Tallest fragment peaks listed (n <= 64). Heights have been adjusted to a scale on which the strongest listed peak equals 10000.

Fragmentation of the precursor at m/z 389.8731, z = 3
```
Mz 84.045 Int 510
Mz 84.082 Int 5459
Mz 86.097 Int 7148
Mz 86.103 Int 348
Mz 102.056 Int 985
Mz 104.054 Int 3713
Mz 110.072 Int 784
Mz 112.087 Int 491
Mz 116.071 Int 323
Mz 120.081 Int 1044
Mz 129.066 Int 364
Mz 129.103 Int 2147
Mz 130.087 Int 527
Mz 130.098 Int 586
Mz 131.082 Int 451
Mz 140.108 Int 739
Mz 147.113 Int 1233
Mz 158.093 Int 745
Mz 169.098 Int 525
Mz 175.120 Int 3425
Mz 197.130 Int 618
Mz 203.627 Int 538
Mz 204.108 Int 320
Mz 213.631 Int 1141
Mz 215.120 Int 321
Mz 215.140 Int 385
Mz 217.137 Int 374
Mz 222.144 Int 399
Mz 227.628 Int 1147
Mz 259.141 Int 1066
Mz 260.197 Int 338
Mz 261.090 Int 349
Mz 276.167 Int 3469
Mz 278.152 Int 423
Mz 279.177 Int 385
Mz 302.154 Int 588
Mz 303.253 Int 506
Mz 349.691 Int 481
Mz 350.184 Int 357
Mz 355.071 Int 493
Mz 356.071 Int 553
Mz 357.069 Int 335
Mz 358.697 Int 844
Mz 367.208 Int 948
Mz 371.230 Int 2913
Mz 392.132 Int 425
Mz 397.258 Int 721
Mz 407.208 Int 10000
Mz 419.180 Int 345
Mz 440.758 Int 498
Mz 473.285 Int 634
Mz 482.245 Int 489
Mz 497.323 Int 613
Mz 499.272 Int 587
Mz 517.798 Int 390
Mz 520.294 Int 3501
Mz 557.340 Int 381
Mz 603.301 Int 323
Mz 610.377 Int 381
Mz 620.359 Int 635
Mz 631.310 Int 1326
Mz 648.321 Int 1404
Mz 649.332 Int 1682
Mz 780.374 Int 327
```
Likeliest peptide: KKMMEIMTR
Est. probability: 0.99
Close rivals: none close
Bond coverage: 7 of 8
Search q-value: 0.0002
Protein match: Small ribosomal subunit protein eS1 (RPS3A, P61247)
Location: 166-174
Fragment matches:
m/z 175.120: y1
m/z 276.167: y2
m/z 407.208: y3
m/z 204.108: y3^2
m/z 520.294: y4
m/z 649.332: y5
m/z 780.374: y6
m/z 129.103: b2^2
m/z 648.321: b5
m/z 158.093: y1-NH3
m/z 259.141: y2-NH3
m/z 261.090: internal ME
m/z 392.132: internal MME
m/z 84.045: imm(E-H2O)
m/z 84.082: imm(K-NH3)
m/z 86.097: imm(L/I)
m/z 102.056: imm(E)
m/z 104.054: imm(M)
m/z 112.087: imm(R-NH3)

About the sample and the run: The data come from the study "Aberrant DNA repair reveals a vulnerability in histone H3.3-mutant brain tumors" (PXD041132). The sample is from Homo sapiens. Sample conditions: strain: U2OS; material: cells (histone gel bands from total extract). Protease: trypsin. Fragmentation by HCD; spectra measured on Q Exactive HF.